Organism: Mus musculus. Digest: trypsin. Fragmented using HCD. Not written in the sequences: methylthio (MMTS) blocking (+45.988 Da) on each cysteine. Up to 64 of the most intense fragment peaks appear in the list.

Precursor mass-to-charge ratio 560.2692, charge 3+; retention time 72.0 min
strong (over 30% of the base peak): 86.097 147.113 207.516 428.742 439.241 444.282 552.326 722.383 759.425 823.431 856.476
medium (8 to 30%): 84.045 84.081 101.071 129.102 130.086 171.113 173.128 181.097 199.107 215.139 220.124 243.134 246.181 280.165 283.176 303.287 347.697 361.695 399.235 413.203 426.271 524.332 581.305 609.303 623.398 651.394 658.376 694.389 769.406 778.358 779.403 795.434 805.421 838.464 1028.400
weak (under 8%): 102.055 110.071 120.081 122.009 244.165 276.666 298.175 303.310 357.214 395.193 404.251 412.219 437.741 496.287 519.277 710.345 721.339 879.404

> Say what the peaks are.
  147.113 y1
  246.181 y2
  404.251 y4
  519.277 y5
  721.339 y7
  778.358 y8
  879.404 y9
  1028.400 y10
  439.241 b4
  220.124 b4^2
  552.326 b5
  276.666 b5^2
  651.394 b6
  129.102 y1-H2O
  130.086 y1-NH3
  524.332 a5
  623.398 a6
  84.045 imm(Q-NH3)
  84.081 imm(K-NH3)
  86.097 imm(L/I)
  101.071 imm(Q)

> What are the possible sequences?
RGPQLVCTGSDDGTVK
ID confidence: firm

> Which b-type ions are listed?
b4, b5 and b6.

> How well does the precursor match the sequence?
We calculate m/z 560.2678, so the error is +2.6 ppm.